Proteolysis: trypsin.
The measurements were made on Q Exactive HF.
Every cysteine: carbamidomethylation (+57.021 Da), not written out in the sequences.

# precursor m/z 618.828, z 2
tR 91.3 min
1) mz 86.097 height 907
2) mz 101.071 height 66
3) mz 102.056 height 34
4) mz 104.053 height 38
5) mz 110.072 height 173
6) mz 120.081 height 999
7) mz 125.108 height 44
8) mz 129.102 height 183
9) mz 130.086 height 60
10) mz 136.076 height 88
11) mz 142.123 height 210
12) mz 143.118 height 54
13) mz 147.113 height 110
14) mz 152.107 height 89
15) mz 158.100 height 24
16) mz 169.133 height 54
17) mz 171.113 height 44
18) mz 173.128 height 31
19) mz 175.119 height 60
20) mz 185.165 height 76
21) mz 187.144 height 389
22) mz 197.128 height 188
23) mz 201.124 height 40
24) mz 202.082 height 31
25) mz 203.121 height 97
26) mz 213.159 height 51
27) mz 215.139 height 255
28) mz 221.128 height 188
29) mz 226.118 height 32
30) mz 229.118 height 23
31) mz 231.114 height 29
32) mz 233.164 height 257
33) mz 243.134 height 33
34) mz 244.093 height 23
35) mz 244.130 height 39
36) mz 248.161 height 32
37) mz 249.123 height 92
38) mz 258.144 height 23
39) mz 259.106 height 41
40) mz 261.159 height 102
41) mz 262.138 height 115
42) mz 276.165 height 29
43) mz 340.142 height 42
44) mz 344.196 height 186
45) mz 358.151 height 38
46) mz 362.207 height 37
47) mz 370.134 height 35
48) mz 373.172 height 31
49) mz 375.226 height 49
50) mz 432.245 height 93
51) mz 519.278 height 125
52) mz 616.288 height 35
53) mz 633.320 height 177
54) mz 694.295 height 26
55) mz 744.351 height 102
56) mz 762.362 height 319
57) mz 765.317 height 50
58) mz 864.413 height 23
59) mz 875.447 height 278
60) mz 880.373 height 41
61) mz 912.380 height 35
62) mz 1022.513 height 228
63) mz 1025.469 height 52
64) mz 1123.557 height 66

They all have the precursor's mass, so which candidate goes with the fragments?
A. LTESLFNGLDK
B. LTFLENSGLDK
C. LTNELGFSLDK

Select B (LTFLENSGLDK). Matched fragment ions of the b and y series: 7 for A, 12 for B and 6 for C.

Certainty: secure, 99%
Peak labels:
y1	147.113
y2	262.138
y3	375.226
y4	432.245
y5	519.278
y6	633.320
y7	762.362
y8	875.447
y9	1022.513
y10	1123.557
b2	215.139
b3	362.207
y1-18	129.102
y1-17	130.086
y2-18	244.130
y6-17	616.288
y7-18	744.351
y7-17^2	373.172
b2-18	197.128
b3-18	344.196
a2	187.144
internal GL-28	143.118
internal GL	171.113
internal LD-28	201.124
internal NS	202.082
internal TF-28	221.128
internal LD	229.118
internal TF-18	231.114
internal FL-28	233.164
internal LE	243.134
internal EN	244.093
internal TF	249.123
internal SGL	258.144
internal NSG	259.106
internal FL	261.159
Imm-L/I	86.097
Imm-E	102.056
Imm-F	120.081